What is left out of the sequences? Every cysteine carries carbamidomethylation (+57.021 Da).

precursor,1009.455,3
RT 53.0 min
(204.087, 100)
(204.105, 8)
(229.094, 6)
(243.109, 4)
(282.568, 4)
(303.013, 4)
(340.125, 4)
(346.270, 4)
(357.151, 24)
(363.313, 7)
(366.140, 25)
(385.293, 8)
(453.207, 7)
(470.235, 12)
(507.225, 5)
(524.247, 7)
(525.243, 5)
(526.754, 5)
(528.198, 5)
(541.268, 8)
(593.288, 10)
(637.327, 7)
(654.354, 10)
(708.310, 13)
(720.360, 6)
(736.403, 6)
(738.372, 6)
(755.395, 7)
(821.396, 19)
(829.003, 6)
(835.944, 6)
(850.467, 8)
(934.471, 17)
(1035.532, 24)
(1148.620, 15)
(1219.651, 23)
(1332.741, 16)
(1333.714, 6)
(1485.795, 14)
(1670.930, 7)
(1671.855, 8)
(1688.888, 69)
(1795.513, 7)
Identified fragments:
229.094: b2 +NN
357.151: b3 +Q
470.235: b4 +L
541.268: b5 +A
654.354: b6 +L
755.395: b7 +T
340.125: b3-NH3
453.207: b4-NH3
524.247: b5-NH3
637.327: b6-NH3
738.372: b7-NH3
850.467: b8-H2O
204.087: ox HexNAc
366.140: ox HexHexNAc
528.198: ox Hex2HexNAc
1485.795: Y0
1688.888: Y1
243.109: int NQ
Possible sequences:
1. NNQLALTLIDTN(HexNAc2Hex7)R (90%)
Modified residues: an N-glycan of composition HexNAc2Hex7 on N12; Monoisotopic mass: 3025.3232 Da; Explained intensity: 58%; Protein's organism: Homo sapiens; Measured neutral mass: 3025.343 Da; Residues whose order the peaks leave open: L8-R13

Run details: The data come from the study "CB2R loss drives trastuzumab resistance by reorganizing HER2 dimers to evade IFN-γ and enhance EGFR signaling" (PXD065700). Organism of origin: Homo sapiens. Recorded for this sample: strain: HEK293T; material: cells; genotype: HER2 overexpression. The proteins had been digested by trypsin. Tandem mass spectra were obtained on Q Exactive by means of HCD fragmentation.